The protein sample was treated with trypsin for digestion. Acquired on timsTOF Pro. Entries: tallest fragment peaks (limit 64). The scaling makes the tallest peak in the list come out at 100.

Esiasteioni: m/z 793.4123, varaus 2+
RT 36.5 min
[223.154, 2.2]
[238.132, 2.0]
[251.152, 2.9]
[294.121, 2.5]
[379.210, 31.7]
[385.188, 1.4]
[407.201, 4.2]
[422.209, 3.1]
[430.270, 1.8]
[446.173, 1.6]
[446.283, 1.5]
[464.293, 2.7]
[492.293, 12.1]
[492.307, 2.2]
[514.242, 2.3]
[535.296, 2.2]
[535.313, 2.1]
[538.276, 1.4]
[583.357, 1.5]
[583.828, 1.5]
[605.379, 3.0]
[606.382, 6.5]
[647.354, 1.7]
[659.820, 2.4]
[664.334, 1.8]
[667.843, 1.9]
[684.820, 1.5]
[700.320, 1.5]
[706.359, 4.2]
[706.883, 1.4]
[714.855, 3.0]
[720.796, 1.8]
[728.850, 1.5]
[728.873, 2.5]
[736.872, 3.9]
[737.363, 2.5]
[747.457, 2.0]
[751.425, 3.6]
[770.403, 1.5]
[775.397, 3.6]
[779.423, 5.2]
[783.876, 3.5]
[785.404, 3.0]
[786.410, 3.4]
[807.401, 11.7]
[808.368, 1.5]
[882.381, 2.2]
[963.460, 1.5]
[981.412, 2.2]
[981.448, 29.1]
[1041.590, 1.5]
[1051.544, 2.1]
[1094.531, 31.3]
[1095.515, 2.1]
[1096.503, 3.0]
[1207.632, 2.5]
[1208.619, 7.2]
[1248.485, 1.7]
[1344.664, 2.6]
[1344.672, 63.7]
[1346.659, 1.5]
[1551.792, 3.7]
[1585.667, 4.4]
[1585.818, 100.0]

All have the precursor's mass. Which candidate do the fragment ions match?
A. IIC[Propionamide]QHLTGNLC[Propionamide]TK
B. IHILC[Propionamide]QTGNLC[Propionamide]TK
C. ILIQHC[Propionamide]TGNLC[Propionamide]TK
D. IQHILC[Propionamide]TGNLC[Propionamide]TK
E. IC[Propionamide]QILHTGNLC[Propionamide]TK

Best fit: D
Matches (b and y ions) = 7 for A, 8 for B, 9 for C, 14 for D and 7 for E.

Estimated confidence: very strong
Assignments: y3 at 422.209 | y4 at 535.296 | y6 at 706.359 | y7 at 807.401 | y8 at 981.448 | y9 at 1094.531 | y10 at 1207.632 | y11 at 1344.672 | y12^2 at 736.872 | b3 at 379.210 | b4 at 492.293 | b5 at 605.379 | b6 at 779.423 | b9 at 1051.544 | y11-17^2 at 664.334 | a6 at 751.425 | parent at 1585.818 | int. HI-28 at 223.154 | int. HI at 251.152